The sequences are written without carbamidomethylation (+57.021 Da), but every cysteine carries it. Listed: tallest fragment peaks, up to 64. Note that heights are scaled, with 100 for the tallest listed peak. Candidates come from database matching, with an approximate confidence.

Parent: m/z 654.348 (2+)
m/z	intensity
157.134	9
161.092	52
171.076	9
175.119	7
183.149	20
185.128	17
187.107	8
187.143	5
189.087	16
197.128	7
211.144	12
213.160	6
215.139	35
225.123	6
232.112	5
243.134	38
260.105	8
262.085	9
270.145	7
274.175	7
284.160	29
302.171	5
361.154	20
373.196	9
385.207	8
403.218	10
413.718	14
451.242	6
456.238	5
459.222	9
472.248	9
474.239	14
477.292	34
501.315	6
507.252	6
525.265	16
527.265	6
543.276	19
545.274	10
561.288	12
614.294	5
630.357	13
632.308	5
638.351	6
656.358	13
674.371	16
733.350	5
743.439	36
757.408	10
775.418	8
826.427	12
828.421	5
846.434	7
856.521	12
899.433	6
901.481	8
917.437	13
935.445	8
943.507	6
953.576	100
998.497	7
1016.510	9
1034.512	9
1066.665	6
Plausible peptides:
* STLTSAITCVLAA | 99%
Chemical formula: C55H98N14O20S | Calculated mass: 1306.6803 Da | Intensity explained: 34% | Protein's organism: Aquifex aeolicus | Observed mass: 1306.681 Da
Identified fragments: 161.092 is y2, 274.175 is y3, 189.087 is b2, 302.171 is b3, 403.218 is b4, 561.288 is b6, 674.371 is b7, 775.418 is b8, 935.445 is b9, 1034.512 is b10, 171.076 is b2-H2O, 284.160 is b3-H2O, 385.207 is b4-H2O, 543.276 is b6-H2O, 656.358 is b7-H2O, 757.408 is b8-H2O, 917.437 is b9-H2O, 1016.510 is b10-H2O, 361.154 is int(TCV), 474.239 is int(ITCV)

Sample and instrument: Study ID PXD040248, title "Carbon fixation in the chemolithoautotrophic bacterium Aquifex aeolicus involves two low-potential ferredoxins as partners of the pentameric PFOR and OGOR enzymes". Sample organism: Aquifex aeolicus. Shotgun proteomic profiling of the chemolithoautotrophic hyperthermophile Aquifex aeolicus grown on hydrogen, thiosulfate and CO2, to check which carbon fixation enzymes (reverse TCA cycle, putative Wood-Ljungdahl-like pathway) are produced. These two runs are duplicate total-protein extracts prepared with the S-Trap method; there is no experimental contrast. Cells lysed, total soluble and membrane proteins solubilised in 5% SDS, trypsin digested on S-Trap micro columns; nano-LC C18 (EASY-spray) on Q Exactive Plus, top-10 data-dependent acquisition, Proteome Discoverer/Sequest search. Protease: trypsin. The fragmentation method was HCD.